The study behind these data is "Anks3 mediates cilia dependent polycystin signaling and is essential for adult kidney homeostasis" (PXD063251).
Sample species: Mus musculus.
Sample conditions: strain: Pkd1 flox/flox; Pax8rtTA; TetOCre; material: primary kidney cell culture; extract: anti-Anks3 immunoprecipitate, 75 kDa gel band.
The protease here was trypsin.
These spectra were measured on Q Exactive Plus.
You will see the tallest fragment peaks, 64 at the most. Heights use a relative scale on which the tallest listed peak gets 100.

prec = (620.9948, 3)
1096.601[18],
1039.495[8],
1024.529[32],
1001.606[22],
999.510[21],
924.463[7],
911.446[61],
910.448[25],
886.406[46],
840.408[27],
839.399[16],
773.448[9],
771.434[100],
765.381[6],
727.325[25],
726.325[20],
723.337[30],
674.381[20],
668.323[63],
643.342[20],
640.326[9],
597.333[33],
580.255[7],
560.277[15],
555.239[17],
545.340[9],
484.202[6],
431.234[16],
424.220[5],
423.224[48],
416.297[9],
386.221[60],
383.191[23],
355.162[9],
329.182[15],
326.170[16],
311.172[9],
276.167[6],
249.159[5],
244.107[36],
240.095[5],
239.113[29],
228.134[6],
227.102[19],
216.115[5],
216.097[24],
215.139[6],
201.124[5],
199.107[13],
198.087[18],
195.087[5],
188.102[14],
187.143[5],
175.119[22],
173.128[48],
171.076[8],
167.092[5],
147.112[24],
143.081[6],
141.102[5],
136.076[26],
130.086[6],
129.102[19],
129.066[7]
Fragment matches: 147.112 y1; 416.297 y3; 545.340 y4; 674.381 y5; 771.434 y6; 386.221 y6++; 1096.601 y9; 597.333 y10++; 555.239 b5; 668.323 b6; 765.381 b7; 129.102 y1-H2O; 130.086 y1-NH3; 329.182 y5-NH3++; 141.102 a2; 640.326 a6; 326.170 int(PLD); 355.162 int(PEQ); 423.224 int(PPLD); 484.202 int(PEQE)
Potential peptides: {"APEQELPPLDPEEIRK": 0.99}
Modified residues: none | Explained intensity: 39% | Bond coverage: 8 of 15 | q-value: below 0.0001 | Protein match: Ribonucleoprotein PTB-binding 1 (Raver1, Q9CW46) | Location: 31-46 | Organism: Mus musculus